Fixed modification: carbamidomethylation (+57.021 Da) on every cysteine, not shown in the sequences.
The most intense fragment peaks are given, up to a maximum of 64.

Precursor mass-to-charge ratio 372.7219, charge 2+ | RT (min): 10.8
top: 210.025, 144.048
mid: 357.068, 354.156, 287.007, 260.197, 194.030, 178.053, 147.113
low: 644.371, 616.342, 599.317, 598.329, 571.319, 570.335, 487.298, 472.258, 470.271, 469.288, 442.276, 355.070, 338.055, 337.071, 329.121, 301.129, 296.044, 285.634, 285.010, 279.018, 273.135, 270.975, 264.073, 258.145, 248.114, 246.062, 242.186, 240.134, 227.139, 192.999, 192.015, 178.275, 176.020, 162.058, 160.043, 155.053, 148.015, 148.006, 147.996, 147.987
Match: unknown

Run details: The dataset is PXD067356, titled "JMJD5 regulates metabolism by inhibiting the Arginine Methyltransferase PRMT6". The study covers Homo sapiens and Mus musculus. Recorded for this sample: genotype: JMJD5 catalytically dead mutant. The proteins underwent trypsin digestion. Spectra were acquired by HCD fragmentation; the instrument was Orbitrap Fusion Lumos.